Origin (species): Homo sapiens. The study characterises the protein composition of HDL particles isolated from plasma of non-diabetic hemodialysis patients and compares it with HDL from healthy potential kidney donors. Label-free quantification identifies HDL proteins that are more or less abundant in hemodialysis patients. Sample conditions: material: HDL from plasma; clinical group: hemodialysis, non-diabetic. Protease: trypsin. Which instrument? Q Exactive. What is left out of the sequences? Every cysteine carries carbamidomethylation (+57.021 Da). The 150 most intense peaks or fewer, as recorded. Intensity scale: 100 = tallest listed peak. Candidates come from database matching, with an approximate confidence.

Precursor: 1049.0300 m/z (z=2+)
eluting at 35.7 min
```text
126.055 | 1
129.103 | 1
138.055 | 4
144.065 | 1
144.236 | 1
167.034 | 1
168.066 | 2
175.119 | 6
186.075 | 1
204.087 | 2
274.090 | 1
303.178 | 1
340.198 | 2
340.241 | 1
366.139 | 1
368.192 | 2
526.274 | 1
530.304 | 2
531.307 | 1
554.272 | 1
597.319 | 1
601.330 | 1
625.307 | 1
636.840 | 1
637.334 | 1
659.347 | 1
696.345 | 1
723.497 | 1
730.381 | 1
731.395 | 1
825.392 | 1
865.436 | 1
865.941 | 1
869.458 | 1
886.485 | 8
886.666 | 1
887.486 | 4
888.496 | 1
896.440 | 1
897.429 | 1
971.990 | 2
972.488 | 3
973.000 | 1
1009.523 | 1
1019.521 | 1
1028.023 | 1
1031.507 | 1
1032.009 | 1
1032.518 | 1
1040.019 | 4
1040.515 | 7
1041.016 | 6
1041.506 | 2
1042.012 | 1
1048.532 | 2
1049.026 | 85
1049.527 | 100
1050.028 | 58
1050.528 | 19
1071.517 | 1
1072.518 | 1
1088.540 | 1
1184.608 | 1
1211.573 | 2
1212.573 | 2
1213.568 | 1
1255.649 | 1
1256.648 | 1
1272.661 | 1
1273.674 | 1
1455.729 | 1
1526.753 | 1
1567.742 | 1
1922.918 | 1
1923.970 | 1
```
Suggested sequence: GPGGAWAAEVISN[+0.9840]ARENIQR (90%)
PTMs: deamidation on N13
Chemical formula: C89H141N29O30
Mass error: +2.6 ppm
Backbone bonds with an ion: 8 of 19
Precursor neutral mass: 2096.045 Da
Labelled peaks: [(175.119, "y1"), (303.178, "y2"), (530.304, "y4"), (531.307, "y4 iso1"), (601.330, "y10 2+"), (659.347, "y5"), (869.458, "y7-NH3"), (886.485, "y7"), (887.486, "y7 iso1"), (888.496, "y7 iso2"), (896.440, "b10"), (971.990, "y18 2+"), (972.488, "y18 2+ iso1"), (1009.523, "b11"), (1040.019, "parent-H2O 2+"), (1040.515, "parent-NH3 2+"), (1041.016, "parent-NH3 2+ iso1"), (1049.026, "parent 2+"), (1049.527, "parent 2+ iso1"), (1050.028, "parent 2+ iso2"), (1050.528, "parent 2+ iso3"), (1071.517, "y9-NH3"), (1072.518, "y9-NH3 iso1"), (1088.540, "y9"), (1184.608, "y10-NH3"), (1211.573, "b13"), (1212.573, "b13 iso1"), (1213.568, "b13 iso2"), (1567.742, "b16"), (1922.918, "b19")]